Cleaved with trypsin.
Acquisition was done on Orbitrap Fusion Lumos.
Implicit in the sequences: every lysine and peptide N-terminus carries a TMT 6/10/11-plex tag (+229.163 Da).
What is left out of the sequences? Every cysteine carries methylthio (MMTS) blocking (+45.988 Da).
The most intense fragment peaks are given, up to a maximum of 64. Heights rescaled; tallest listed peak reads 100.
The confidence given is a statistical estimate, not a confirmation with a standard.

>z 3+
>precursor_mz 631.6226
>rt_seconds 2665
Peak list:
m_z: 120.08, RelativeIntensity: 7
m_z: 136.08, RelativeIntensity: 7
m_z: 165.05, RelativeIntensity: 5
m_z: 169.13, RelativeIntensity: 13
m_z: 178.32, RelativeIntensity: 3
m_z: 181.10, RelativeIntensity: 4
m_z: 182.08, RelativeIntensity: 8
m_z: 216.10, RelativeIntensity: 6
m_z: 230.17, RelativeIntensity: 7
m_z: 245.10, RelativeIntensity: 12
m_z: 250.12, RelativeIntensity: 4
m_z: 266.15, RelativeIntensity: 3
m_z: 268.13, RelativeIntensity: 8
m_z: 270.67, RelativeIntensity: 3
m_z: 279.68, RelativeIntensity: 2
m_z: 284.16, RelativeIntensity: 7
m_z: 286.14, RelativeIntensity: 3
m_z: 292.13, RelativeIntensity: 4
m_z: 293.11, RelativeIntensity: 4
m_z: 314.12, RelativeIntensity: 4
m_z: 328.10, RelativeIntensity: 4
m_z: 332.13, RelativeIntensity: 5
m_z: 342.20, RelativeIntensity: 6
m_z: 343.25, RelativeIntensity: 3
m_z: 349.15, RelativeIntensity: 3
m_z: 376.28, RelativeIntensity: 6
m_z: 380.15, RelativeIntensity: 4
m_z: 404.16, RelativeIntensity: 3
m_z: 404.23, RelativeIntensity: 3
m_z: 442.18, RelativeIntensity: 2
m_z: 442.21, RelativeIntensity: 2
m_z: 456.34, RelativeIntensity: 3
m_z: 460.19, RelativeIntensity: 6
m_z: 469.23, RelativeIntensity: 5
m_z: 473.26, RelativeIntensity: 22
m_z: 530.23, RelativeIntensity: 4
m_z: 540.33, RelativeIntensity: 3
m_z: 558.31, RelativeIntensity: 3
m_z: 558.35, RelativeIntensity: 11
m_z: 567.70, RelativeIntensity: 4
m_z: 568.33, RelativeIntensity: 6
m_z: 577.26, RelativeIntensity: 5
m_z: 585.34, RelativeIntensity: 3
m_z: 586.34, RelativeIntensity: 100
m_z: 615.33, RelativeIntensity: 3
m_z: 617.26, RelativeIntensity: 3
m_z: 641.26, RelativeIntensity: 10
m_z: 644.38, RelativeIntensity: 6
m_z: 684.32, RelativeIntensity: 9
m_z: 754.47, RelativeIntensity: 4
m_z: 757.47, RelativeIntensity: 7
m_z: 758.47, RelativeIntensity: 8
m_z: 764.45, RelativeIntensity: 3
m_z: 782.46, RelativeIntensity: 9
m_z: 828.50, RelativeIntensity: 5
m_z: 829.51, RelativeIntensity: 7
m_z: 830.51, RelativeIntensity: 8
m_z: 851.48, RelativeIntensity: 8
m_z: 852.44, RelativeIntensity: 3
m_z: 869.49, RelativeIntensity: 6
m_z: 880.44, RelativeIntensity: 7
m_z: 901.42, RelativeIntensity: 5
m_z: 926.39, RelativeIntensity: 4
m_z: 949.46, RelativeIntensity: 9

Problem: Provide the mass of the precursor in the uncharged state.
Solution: Computed: 1891.846 Da. Method: (m/z − 1.00728) × 3.

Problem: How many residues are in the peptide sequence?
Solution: 15 residues.

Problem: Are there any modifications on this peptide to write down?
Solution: Yes, this peptide carries phosphorylation on S3 and oxidation on M12.

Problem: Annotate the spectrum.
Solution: y1+ (182.08) | y5+ (641.26) | y8+ (926.39) | b2+ (404.23) | b4+ (684.32) | b6+ (880.44) | y2-H2O+ (292.13) | y2-NH3+ (293.11) | y3-NH3+ (380.15) | y5-CH4SO+ (577.26) | b3-H3PO4+ (473.26) | b4-H3PO4+ (586.34) | b6-H3PO4+ (782.46) | b7-H3PO4+ (869.49) | b7-H2O+ (949.46) | a6+ (852.44) | internal-SQ (216.10) | internal-PM(ox) (245.10) | internal-PVS-H2O (266.15) | internal-SPT-H2O (268.13) | internal-PVS (284.16) | internal-SPT (286.14) | internal-SPM(ox)-H2O (314.12) | internal-SPM(ox) (332.13) | internal-PM(ox)SQ (460.19) | internal-PTSPM(ox) (530.23) | internal-PTSPM(ox)S (617.26) | imm(Y) (136.08) | cleaved tag (230.17)

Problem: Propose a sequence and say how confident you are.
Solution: SSS(ph)LPVSPTSPM(ox)SQY
Posterior probability: 95%
Lower-ranked matches: none in contention

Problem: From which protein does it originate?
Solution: Transmembrane protein 233 (Tmem233, A0A0A0MQE1), residues 15 to 29.

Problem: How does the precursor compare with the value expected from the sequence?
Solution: Referenced to the computed m/z of 631.6232, the error is -0.9 ppm.

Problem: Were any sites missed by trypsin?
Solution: Missed cleavages: none.

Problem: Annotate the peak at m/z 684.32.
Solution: m/z: 684.32 | Ion: b4+ | Description: the first 4 residues (SSSL), charge 1+